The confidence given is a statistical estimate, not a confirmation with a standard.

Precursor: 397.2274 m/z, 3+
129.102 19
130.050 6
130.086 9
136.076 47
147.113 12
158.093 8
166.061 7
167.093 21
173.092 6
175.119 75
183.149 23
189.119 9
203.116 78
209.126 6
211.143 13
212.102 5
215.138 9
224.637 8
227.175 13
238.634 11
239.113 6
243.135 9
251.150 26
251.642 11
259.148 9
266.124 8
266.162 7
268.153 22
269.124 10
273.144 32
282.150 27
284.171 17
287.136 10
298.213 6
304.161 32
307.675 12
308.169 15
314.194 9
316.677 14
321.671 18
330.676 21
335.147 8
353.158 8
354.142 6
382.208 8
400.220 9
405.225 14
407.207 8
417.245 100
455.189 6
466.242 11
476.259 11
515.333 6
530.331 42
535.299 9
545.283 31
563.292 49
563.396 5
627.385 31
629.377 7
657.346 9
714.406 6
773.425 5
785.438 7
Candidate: PIH(+57.02)ASPLLER (0.75); else (+57.02)-PIHASPLLER (0.10)
Neutral mass: 1188.660 Da
Matched peaks for the leading candidate: 158.093 is y1-NH3; 175.119 is y1; 183.149 is a2; 203.116 is b3^2+; 209.126 is y3^2+; 211.143 is b2; 215.138 is int LE-CO; 227.175 is int LL; 238.634 is b4^2+; 243.135 is int LE; 266.124 is int H(+57.02)A; 273.144 is b5-H2O^2+; 282.150 is b5^2+; 287.136 is y2-NH3; 304.161 is y2; 308.169 is int IH(+57.02); 314.194 is y5^2+; 321.671 is b6-H2O^2+; 330.676 is b6^2+; 335.147 is int H(+57.02)AS-H2O; 353.158 is int H(+57.02)AS; 400.220 is y3-NH3; 405.225 is b3; 417.245 is y3; 466.242 is int IH(+57.02)AS; 476.259 is b4; 530.331 is y4; 535.299 is a5; 545.283 is b5-H2O; 563.292 is b5; 627.385 is y5; 714.406 is y6; 773.425 is b7

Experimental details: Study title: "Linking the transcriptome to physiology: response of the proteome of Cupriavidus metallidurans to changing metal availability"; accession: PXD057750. Species: Cupriavidus metallidurans CH34. Experimental condition: medium: Tris-buffered mineral salt medium with sodium gluconate. The digesting enzyme was trypsin. Note that the data were acquired on Orbitrap Exploris 480 with HCD fragmentation.